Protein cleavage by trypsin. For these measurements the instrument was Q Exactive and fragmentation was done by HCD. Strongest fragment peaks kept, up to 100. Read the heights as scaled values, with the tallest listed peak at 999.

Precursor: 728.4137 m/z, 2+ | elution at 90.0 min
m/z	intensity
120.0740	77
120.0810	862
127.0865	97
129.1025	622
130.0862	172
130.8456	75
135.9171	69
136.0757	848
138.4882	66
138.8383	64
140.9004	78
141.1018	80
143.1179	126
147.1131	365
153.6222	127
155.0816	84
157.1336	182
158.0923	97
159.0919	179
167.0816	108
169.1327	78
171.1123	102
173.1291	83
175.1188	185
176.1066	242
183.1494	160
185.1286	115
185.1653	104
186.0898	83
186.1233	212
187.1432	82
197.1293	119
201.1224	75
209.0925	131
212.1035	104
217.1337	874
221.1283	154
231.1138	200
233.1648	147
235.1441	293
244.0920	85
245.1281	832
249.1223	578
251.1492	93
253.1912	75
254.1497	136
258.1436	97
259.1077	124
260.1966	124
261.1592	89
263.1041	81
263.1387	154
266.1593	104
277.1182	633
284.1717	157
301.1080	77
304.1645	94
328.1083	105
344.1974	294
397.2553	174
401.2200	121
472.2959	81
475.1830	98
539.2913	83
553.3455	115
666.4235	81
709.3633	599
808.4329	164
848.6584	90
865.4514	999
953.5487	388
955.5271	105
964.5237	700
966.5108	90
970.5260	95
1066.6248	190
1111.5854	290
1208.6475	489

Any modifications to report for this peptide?
No, none.

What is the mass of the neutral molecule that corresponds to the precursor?
Using (m/z − 1.00728) × 2, the mass is 1454.813 Da.

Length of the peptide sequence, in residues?
The peptide has 13 residues.

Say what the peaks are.
  120.0810 Imm-F
  277.1182 b2
  129.1025 y1-H2O
  249.1223 a2
  953.5487 y9
  147.1131 y1
  1066.6248 y10
  397.2553 y3
  130.0862 y1-NH3
  284.1717 y2
  259.1077 b2-H2O
  553.3455 y5
  266.1593 y2-H2O
  666.4235 y6

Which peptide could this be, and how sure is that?
1) EFIIGTEIGVLHK, confident